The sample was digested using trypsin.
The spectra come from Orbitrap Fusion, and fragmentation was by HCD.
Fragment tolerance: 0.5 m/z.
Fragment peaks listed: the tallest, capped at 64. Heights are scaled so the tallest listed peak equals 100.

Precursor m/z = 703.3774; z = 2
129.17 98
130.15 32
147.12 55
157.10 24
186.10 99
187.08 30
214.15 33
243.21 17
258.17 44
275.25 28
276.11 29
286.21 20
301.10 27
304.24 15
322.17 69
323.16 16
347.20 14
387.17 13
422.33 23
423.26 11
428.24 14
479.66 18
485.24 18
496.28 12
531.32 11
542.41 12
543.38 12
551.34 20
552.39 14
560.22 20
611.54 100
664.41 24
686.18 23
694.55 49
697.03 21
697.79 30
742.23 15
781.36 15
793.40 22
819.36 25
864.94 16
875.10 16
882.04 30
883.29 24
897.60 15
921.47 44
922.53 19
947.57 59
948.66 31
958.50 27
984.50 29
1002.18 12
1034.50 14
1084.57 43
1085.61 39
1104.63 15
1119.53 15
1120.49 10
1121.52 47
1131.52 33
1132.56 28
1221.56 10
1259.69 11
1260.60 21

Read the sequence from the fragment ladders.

A precursor at m/z 703.3774 with charge 2+ means a neutral mass of 1404.740 Da.

y ladder as read from the C-terminus, with water plus a proton (19.018) as the base:
y1 147.12: +128.10 = K/Q
y2 275.25: +128.13 = K/Q
y3 422.33: +147.08 = F
y4 551.34: +129.01 = E
y5 664.41: +113.07 = L/I
y6 793.40: +128.99 = E
y7 921.47: +128.07 = K/Q
y8 1084.57: +163.10 = Y
y9 1221.56: +136.99 = H
Final y -> MH+: 184.19 = possibly A + L/I, or P + S (order not shown)

b series (read from the N-terminus; start 1.007, a proton):
b 322.17: +321.16 = a gap that this step does not resolve
b 485.24: +163.07 = Y
b 742.23: +256.99 = possibly A + W, or E + K/Q, or R + T (order not shown)
b 984.50: +242.27 = possibly E + L/I, or K/Q + N (order not shown)
b 1131.52: +147.02 = F
b 1259.69: +128.17 = K/Q
How far from the last b ion to MH+ minus water? 128.05 = K/Q

The steps fix [gap 184.19]HY(K/Q)ELEF(K/Q)(K/Q), where a mass stands for residues that they leave open. Each L may be isoleucine.

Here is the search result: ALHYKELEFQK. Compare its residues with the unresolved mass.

184.19: AL, 184.121 by calculation
Whole peptide: calculated 1404.740 Da, measured 1404.740.

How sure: 0.99
Ion assignments: {"129.17": "y1-H2O+", "147.12": "y1+", "157.10": "a2+", "258.17": "y2-NH3+", "275.25": "y2+", "304.24": "b3-H2O+", "322.17": "b3+", "422.33": "y3+", "428.24": "b7++", "485.24": "b4+", "551.34": "y4+", "611.54": "y9++", "664.41": "y5+", "694.55": "prec-H2O++", "742.23": "b6+", "793.40": "y6+", "921.47": "y7+", "922.53": "y7+ isotope", "984.50": "b8+", "1084.57": "y8+", "1131.52": "b9+", "1132.56": "b9+ isotope", "1221.56": "y9+", "1259.69": "b10+"}